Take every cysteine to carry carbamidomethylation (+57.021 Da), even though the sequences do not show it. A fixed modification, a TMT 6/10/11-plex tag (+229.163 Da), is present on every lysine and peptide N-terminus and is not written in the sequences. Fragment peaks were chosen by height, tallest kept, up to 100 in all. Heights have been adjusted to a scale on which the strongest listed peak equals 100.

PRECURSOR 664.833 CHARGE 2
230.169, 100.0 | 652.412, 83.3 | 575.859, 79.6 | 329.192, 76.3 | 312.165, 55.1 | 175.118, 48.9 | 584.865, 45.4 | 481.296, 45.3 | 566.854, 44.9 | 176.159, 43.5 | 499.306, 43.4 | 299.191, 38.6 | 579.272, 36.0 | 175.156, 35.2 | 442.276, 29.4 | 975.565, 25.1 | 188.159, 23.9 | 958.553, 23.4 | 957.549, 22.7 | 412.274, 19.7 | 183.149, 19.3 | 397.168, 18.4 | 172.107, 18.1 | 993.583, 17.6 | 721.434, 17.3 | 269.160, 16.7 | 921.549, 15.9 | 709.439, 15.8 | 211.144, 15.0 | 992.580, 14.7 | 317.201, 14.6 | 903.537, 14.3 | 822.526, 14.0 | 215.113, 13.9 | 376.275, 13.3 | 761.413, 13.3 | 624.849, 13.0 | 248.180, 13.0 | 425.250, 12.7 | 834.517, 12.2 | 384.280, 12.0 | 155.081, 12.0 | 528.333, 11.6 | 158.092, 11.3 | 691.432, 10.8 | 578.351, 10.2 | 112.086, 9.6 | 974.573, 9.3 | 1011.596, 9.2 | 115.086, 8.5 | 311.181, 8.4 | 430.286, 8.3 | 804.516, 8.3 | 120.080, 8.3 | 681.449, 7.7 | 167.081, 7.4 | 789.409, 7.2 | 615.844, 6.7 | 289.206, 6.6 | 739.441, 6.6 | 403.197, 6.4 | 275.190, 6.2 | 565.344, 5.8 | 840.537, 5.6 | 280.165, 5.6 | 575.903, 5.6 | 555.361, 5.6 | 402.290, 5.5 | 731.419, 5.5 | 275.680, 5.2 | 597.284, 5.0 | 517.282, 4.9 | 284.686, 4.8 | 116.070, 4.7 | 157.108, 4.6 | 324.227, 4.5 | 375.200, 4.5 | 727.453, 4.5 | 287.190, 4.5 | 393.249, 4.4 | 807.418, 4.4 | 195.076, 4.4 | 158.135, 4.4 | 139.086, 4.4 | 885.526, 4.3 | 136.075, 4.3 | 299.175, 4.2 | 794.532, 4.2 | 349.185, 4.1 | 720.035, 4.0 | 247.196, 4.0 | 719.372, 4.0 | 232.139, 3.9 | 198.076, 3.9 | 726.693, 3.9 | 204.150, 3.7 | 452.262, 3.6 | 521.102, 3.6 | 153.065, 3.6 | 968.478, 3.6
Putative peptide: S(ph)LS(ph)PILPGR, 99%
Modified residues: phosphorylation on S1 and phosphorylation on S3
Share of listed intensity explained: 37%
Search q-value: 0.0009
Source protein: Rho guanine nucleotide exchange factor 18 (ARHGEF18, Q6ZSZ5)
Species: Homo sapiens
Precursor neutral mass: 1327.651 Da
Order not fixed by the main ion series: L2-S3
Peaks accounted for:
175.118  y1
232.139  y2
329.192  y3
442.276  y4
555.361  y5
652.412  y6
397.168  b1
157.108  y1-H2O
158.092  y1-NH3
215.113  y2-NH3
311.181  y3-H2O
312.165  y3-NH3
425.250  y4-NH3
721.434  y7-H3PO4
834.517  y8-H3PO4
412.274  b2-H3PO4
579.272  b3-H3PO4
789.409  b5-H3PO4
615.844  prec-H3PO4++
324.227  internal PIL
112.086  imm R-NH3
230.169  tag ion

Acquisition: Source species: Homo sapiens. Recorded for this sample: strain: KKU-213; material: biliary tract cancer cells; extract: IMAC phosphopeptide enrichment. Digestion protease: trypsin. Spectra were acquired on Q Exactive.